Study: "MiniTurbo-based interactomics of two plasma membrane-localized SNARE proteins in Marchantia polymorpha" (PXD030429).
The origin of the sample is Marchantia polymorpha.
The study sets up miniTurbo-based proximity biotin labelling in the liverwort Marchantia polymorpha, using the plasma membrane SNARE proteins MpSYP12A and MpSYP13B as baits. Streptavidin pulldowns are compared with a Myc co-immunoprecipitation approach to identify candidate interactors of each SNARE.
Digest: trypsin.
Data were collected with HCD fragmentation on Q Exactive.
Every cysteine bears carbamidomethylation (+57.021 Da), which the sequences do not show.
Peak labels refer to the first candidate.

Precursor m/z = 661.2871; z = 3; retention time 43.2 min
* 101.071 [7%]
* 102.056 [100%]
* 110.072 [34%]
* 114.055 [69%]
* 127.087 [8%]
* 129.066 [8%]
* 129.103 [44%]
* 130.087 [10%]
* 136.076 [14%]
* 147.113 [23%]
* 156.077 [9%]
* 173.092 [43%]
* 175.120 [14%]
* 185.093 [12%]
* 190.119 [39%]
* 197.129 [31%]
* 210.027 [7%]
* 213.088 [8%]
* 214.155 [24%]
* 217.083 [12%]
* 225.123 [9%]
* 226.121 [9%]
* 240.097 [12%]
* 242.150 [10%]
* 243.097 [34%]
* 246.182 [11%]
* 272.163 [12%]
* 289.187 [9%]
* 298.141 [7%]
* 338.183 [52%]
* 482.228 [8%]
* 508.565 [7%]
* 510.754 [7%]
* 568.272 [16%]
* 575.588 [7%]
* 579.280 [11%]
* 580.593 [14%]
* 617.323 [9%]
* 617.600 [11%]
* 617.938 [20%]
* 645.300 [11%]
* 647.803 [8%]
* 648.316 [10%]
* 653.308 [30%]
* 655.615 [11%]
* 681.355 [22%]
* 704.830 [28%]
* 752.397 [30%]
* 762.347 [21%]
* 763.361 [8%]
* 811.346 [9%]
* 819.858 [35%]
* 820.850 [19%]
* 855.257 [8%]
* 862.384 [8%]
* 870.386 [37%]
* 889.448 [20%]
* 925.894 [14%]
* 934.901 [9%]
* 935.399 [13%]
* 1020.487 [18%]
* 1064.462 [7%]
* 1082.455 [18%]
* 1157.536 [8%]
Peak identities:
* 102.056 = imm(E)
* 110.072 = imm(H)
* 114.055 = b1
* 136.076 = imm(Y)
* 175.120 = y1
* 217.083 = int. TD
* 243.097 = b2
* 338.183 = y2
* 510.754 = y8^2+
* 568.272 = y4
* 579.280 = y9^2+
* 580.593 = y15^3+
* 647.803 = y10^2+
* 655.615 = parent-17^3+
* 681.355 = y5
* 704.830 = y12^2+
* 752.397 = y6
* 762.347 = y13^2+
* 811.346 = y14-17^2+
* 819.858 = y14^2+
* 870.386 = y15^2+
* 889.448 = y7
* 925.894 = y16-18^2+
* 934.901 = y16^2+
* 935.399 = y16^2+ M+1
* 1020.487 = y8
* 1157.536 = y9
Peptide call: [Acetyl]-AETDDGGHHMHALTEYR
Confidence: 99%
Precursor error: +0.5 ppm; Cleavages seen: 14 of 16; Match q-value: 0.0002; Order not shown by the fragments: T14-E15